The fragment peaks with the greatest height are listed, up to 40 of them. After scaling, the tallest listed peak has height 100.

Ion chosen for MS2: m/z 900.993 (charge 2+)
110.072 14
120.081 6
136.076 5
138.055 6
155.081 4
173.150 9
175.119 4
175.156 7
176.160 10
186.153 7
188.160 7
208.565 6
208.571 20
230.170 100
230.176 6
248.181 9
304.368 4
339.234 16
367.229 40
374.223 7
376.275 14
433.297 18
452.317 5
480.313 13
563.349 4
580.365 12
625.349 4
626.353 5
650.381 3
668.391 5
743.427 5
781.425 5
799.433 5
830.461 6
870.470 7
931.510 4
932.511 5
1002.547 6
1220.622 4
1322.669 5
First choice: (tmt)-HLTSMATSYFGK(tmt)
Confidence in the match: 99%
Formula: C76[13C]8H131N17[15N]2O22S | Monoisotopic mass: 1799.9646 Da | Explained intensity: 72% | Cleavages seen: 11 of 11 | Precursor neutral mass: 1799.971 Da | Residues whose order the peaks leave open: none
Peak annotations: 110.072: immonium H, 120.081: immonium F, 136.076: immonium Y, 230.170: whole tag, 339.234: a1, 367.229: b1, 376.275: y1, 433.297: y2, 452.317: a2, 480.313: b2, 563.349: b3-H2O, 580.365: y3, 650.381: b4-H2O, 668.391: b4, 743.427: y4, 781.425: b5-H2O, 799.433: b5, 830.461: y5, 870.470: b6, 931.510: y6, 932.511: y6 iso1, 1002.547: y7, 1220.622: y9

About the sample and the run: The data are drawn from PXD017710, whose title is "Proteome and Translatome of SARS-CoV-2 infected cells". The sample originates from Homo sapiens. Recorded for this sample: run type: fraction series; material: cells; fraction: 8. enzyme=trypsin. Peptides were fragmented with HCD and the spectra were recorded on Q Exactive HF.